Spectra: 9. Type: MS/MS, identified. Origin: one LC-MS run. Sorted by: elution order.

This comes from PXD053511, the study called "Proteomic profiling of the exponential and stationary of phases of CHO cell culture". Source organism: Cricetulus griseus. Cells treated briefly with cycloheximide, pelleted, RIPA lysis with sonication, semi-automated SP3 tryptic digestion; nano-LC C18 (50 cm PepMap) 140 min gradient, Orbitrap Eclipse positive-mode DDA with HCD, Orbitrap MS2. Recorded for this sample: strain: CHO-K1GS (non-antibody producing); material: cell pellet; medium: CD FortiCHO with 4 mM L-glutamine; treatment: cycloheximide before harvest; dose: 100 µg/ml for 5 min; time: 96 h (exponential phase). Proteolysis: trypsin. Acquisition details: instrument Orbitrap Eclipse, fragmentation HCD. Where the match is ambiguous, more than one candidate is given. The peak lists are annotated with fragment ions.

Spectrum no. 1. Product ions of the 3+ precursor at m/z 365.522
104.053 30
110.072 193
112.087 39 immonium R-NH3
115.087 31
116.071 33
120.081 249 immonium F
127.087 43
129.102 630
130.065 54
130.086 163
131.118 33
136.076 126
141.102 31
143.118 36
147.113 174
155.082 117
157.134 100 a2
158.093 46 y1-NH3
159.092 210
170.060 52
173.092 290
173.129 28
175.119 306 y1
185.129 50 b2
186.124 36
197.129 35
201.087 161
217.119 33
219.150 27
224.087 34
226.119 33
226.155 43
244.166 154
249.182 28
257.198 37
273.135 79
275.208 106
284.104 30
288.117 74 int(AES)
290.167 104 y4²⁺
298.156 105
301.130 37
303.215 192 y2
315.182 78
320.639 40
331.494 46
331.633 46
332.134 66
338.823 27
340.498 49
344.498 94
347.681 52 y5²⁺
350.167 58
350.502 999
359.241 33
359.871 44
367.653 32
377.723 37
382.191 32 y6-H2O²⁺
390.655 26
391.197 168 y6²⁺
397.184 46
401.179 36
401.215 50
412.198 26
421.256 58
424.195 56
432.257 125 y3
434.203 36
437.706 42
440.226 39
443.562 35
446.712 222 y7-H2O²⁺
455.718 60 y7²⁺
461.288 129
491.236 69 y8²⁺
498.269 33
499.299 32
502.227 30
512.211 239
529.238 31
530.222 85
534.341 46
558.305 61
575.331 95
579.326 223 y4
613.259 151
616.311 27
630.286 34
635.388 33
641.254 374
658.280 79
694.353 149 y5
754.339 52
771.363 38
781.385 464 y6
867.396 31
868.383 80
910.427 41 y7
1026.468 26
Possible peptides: {"IAESDFEKR": "almost certain, 99%"}

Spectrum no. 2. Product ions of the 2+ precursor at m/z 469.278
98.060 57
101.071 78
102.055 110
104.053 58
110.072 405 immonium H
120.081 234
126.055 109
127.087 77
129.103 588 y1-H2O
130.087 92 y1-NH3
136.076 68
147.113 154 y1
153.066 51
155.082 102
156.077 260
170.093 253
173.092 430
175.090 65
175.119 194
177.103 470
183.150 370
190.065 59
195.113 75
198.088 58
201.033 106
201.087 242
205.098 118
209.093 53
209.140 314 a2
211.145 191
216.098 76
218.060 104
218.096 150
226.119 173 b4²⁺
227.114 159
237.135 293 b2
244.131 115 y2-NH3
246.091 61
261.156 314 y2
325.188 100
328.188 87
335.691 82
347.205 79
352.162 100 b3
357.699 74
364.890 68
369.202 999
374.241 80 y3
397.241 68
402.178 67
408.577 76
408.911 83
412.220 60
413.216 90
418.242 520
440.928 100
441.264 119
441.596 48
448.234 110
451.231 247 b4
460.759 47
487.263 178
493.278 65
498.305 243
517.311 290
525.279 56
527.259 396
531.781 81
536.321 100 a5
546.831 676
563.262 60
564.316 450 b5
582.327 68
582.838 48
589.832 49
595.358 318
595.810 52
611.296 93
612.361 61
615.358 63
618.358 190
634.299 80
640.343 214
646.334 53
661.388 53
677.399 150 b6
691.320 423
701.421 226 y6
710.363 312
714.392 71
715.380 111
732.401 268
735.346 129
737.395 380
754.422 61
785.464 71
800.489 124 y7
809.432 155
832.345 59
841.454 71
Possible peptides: {"HVDVLINK": "almost certain, 99%"}
Species: Cricetulus griseus
Likely co-fragmented peptide: GFNTVATAR (2+, m/z 468.75): y1 175.119, b2 205.098, y3 347.205, y4 418.242, y5 517.311, y6 618.358, y7 732.401

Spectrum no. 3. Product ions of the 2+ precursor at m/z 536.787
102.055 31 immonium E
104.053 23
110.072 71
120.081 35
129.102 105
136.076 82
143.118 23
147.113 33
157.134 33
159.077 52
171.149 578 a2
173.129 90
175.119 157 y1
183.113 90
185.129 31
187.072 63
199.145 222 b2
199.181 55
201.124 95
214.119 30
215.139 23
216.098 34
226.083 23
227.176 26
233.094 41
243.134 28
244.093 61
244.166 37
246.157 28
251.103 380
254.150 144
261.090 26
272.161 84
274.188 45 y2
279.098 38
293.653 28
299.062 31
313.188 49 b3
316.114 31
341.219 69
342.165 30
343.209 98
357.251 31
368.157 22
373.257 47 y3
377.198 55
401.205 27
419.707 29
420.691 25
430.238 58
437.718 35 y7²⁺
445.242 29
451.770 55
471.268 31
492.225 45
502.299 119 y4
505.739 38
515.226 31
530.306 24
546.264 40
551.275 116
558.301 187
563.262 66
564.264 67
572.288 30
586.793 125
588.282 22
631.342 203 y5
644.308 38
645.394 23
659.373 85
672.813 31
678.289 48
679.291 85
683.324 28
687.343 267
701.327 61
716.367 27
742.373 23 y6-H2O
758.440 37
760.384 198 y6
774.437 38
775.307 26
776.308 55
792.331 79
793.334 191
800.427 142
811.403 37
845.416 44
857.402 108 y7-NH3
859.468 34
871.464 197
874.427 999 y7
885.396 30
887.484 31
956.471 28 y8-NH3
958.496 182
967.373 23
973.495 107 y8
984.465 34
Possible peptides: {"VVNEEEVVR": "almost certain, 99%"}
Likely co-fragmented peptide: ISALESQPAR (2+, m/z 536.29): b2 201.124, y2 246.157, b3 272.161, y3 343.209, y4 471.268, y5 558.301, y6 687.343, y7 800.427, y8 871.464, y9 958.496

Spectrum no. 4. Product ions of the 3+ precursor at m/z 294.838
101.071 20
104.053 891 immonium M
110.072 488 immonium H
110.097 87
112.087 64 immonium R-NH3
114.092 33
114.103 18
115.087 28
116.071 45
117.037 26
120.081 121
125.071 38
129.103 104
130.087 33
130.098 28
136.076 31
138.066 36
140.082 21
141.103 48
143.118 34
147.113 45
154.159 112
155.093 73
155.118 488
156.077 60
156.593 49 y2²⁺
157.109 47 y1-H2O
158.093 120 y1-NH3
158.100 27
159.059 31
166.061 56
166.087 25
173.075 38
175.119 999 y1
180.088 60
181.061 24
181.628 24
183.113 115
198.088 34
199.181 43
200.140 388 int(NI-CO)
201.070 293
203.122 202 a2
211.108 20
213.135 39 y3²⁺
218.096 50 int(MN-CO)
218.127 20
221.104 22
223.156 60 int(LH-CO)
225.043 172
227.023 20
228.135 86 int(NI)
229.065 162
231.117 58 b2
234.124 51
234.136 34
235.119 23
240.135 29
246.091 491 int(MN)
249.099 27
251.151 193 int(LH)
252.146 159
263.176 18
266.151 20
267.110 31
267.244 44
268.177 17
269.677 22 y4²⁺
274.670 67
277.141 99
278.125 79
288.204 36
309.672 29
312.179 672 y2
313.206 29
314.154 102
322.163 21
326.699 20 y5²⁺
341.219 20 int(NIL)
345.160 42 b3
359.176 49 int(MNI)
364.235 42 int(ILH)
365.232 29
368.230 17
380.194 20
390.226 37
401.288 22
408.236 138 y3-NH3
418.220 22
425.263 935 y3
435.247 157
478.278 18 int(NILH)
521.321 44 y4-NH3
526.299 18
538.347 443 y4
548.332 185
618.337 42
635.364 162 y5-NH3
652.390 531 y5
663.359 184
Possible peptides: {"VMNILHR": "almost certain, 99%"}
Species: Cricetulus griseus

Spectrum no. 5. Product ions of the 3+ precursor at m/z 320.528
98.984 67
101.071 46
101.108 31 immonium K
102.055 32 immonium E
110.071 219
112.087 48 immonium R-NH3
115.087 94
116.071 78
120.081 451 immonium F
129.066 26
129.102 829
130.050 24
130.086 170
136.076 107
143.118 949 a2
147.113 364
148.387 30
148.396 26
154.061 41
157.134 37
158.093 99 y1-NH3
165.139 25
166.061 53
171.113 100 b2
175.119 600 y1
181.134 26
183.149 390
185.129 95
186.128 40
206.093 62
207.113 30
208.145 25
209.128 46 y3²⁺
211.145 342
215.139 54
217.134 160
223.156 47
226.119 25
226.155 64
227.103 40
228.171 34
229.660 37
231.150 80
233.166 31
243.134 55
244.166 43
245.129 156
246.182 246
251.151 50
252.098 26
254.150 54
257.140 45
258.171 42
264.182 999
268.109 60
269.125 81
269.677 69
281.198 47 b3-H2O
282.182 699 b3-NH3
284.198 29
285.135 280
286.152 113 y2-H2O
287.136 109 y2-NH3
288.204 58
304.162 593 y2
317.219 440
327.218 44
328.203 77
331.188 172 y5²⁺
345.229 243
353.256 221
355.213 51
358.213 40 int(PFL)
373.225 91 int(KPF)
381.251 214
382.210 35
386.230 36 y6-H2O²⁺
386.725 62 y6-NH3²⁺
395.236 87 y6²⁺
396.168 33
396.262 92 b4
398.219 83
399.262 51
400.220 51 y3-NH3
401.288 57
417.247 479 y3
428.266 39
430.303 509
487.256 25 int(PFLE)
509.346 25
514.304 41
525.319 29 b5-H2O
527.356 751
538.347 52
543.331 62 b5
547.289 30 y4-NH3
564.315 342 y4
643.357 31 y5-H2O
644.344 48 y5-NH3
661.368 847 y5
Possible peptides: {"GIKPFLER": "almost certain, 99%"}

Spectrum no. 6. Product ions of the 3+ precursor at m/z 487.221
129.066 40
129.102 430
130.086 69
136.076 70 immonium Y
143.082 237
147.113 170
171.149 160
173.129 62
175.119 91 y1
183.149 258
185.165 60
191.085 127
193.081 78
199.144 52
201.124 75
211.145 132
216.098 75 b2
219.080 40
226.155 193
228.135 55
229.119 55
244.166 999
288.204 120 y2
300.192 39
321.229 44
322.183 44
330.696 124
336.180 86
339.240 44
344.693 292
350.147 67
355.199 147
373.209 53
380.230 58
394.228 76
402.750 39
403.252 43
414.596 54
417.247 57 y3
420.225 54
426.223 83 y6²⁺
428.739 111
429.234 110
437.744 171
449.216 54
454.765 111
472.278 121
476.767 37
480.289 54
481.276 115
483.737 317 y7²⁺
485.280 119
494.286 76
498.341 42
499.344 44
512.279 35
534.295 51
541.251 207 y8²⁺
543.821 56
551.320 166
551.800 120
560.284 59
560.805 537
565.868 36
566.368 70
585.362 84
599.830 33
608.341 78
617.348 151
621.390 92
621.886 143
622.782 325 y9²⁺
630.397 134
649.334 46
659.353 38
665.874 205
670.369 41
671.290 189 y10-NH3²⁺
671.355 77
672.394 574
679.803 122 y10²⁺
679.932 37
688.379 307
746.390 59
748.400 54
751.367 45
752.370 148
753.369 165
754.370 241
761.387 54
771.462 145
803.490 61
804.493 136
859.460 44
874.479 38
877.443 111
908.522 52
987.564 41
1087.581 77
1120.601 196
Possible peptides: {"TNYDDRYDEIR": "highly likely, 90%"}
Likely co-fragmented peptide: KPLPDHVSIVEPK (3+, m/z 486.95): y1 147.113, b2 226.155, y2 244.166, b3 339.240, y3 373.209, y4 472.278, b5 551.320, y5 585.362, y6 672.394, b6 688.379, y7 771.462, b8 874.479, y8 908.522, b9 987.564, y10 1120.601

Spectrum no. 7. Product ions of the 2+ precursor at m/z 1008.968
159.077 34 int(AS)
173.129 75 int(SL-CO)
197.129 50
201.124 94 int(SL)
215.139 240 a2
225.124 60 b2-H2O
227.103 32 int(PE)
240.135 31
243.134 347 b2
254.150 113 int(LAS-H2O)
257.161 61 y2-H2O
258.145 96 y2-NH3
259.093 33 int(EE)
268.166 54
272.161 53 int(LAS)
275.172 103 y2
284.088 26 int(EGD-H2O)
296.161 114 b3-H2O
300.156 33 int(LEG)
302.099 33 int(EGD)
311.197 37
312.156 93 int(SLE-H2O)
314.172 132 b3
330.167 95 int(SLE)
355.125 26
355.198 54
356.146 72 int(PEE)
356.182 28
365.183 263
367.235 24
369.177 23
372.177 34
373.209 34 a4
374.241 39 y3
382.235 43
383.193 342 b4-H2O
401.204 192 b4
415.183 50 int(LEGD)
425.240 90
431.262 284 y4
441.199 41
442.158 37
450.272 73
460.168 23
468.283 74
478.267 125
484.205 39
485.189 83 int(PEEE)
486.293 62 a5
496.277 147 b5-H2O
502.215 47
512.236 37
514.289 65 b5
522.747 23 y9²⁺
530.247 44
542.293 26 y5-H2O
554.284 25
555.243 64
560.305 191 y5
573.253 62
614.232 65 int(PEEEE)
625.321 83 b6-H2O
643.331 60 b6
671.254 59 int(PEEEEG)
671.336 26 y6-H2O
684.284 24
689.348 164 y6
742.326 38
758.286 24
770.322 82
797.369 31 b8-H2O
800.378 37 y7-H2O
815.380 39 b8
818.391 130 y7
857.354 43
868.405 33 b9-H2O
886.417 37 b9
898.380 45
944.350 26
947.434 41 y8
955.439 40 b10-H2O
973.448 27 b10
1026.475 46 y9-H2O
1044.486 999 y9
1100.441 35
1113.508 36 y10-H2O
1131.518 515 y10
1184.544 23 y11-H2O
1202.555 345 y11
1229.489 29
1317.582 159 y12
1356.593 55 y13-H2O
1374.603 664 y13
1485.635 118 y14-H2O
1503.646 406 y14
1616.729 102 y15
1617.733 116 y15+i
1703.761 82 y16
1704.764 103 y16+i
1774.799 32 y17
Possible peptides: {"ELASLEGDASPEEEEGVQK": "almost certain, 99%"}

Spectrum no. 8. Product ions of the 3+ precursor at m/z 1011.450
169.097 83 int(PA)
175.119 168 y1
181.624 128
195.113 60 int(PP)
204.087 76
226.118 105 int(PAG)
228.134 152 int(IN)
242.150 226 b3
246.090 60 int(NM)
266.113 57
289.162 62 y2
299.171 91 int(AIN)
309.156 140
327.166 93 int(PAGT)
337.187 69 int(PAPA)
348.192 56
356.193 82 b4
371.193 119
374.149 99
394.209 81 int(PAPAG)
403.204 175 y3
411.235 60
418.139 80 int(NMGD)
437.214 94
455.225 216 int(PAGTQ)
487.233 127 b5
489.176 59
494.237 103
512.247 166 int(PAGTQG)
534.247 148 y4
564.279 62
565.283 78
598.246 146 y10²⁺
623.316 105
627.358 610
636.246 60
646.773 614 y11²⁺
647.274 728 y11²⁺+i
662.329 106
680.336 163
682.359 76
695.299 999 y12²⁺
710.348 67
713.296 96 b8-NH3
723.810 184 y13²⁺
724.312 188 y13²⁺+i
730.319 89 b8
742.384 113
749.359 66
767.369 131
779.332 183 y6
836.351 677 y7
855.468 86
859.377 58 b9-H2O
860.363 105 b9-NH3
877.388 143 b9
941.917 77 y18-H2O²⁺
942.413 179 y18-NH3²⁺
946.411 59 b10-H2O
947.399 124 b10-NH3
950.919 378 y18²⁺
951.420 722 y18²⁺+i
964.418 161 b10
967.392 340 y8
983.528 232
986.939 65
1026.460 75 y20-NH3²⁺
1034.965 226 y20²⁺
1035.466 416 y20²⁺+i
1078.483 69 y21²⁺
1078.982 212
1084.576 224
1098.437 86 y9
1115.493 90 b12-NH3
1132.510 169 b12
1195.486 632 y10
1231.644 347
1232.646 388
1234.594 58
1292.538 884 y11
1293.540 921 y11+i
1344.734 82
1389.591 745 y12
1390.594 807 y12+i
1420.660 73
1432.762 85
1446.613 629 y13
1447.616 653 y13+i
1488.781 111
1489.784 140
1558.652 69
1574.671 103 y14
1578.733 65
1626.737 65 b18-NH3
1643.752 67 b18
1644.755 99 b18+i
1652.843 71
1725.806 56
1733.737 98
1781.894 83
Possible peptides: {"GAINMGDAFSPAPAGTQGPPPMMGMNMNNR": "almost certain, 99%"}
Species: Cricetulus griseus
Likely co-fragmented peptide: LQEYGSIFTGALDPNLQR (2+, m/z 1011.52): b3 371.193, y5 627.358, y6 742.384, y7 855.468, y9 983.528, y10 1084.576, y11 1231.644, y12 1344.734, y14 1488.781

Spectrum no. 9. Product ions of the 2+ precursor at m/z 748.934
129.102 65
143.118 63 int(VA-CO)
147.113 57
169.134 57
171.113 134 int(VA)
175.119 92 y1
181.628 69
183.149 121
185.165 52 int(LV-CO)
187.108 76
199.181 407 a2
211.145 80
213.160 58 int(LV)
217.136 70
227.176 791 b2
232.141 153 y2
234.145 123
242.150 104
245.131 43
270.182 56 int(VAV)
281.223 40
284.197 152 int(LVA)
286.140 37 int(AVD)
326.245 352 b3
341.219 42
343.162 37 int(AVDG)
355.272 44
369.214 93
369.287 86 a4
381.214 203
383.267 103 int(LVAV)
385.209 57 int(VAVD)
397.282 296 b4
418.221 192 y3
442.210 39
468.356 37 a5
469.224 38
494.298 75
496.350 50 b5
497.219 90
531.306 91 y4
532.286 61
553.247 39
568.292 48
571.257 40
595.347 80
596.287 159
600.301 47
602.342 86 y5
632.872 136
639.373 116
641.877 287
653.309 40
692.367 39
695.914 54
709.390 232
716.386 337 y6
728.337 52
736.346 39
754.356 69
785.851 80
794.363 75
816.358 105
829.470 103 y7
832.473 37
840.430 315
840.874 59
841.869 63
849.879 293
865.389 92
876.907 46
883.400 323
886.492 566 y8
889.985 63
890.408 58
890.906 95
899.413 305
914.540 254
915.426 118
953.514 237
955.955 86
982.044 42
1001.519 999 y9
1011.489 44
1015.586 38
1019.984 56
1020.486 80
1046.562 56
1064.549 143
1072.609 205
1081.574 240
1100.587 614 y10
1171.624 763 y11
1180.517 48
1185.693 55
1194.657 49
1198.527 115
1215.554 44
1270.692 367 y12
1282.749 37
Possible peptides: {"LLVAVDGINALWGR": "almost certain, 99%"}
Likely co-fragmented peptide: LMDHVGTEPSMKEDQVIQLMNTIFSK (4+, m/z 748.62): y1 147.113, y2 234.145, b2 245.131, y3 381.214, y4 494.298, b4 497.219, y5 595.347, b5 596.287, b6 653.309, y6 709.390, b7 754.356, y7 840.430, b8 883.400, y8 953.514, y9 1081.574, y10 1194.657, b11 1198.527